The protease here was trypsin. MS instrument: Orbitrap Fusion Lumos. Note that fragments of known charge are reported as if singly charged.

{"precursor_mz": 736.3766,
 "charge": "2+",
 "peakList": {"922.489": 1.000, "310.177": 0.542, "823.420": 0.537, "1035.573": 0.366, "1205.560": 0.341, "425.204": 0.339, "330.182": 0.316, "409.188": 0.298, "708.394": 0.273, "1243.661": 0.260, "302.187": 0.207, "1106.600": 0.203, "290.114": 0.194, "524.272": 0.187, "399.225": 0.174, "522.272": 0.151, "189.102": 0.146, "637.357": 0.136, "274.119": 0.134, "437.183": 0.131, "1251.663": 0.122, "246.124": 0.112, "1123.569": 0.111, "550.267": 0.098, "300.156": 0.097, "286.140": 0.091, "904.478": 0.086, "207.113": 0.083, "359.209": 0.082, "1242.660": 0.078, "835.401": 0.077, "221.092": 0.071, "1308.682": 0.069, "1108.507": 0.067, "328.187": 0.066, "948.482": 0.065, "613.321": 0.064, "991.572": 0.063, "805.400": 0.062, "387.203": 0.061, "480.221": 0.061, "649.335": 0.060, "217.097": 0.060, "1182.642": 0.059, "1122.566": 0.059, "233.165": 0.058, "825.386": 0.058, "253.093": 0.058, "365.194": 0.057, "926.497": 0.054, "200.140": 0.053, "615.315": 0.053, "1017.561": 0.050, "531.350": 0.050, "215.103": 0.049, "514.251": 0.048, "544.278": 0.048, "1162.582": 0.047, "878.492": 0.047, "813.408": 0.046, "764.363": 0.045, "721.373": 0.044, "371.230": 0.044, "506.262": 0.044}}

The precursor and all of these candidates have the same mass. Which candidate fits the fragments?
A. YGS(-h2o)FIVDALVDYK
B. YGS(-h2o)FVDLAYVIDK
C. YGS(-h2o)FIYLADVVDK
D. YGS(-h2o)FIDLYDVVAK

It is A, YGS(-h2o)FIVDALVDYK. The matched b and y ions number 20 for A, 11 for B, 9 for C and 9 for D.

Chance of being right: 90%
Fragment ions: int(S(-h2o)F-CO) (189.102), int(VD) (215.103), int(S(-h2o)F) (217.097), b2 (221.092), int(GS(-h2o)F) (274.119), int(VDA) (286.140), b3 (290.114), int(DAL) (300.156), y2 (310.177), int(IVD) (328.187), int(S(-h2o)FI) (330.182), int(GS(-h2o)FI) (387.203), int(IVDA) (399.225), a4 (409.188), y3 (425.204), b4 (437.183), y4-H2O (506.262), a5 (522.272), y4 (524.272), b5 (550.267), y5 (637.357), b6 (649.335), y6 (708.394), b7 (764.363), y7 (823.420), b8 (835.401), y8-H2O (904.478), y8 (922.489), b9 (948.482), y9-H2O (1017.561), y9 (1035.573), b11 (1162.582), y10 (1182.642), y11 (1251.663), y12 (1308.682)